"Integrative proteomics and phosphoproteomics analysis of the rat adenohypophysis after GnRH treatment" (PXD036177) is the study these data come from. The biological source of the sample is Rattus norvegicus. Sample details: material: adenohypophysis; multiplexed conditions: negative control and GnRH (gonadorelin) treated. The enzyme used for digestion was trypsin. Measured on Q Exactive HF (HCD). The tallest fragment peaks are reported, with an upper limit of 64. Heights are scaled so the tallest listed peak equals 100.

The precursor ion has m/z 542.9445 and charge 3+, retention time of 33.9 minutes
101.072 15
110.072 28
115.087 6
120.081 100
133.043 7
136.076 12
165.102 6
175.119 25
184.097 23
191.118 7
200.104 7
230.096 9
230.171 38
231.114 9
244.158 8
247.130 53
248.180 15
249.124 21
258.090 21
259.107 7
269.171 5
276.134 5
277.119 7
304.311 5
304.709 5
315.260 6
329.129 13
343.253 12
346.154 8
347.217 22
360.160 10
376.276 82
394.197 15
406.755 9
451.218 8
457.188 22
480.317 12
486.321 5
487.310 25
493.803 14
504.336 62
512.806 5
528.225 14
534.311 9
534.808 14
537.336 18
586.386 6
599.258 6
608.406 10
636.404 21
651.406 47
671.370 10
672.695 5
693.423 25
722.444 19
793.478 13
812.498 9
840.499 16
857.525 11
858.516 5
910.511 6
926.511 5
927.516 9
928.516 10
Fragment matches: y1 = 376.276, y2 = 504.336, y3 = 651.406, y4 = 722.444, y5 = 793.478, b2 = 277.119, y2-NH3 = 487.310, y2-NH3(2+) = 244.158, b2-H2O = 259.107, b3-H2O = 360.160, a2 = 249.124, PC[Carbamidomethyl]A internal = 329.129, PC[Carbamidomethyl]AQ internal = 457.188, PC[Carbamidomethyl]AQA internal = 528.225, PC[Carbamidomethyl]AQAA internal = 599.258, imm Q = 101.072, imm F = 120.081, imm C(cam) = 133.043, tag ion = 230.171
Putative peptide: EFTPC[Carbamidomethyl]AQAAFQK[TMT6plex]
Match confidence: confident, 99%
Theoretical neutral mass: 1625.8075 Da; Precursor mass error: +2.6 ppm; Intensity explained: 48%; Cleavages seen: 6 of 11; Neutral mass: 1625.812 Da; Residues the ladder does not order: E1-F2, T3-Q7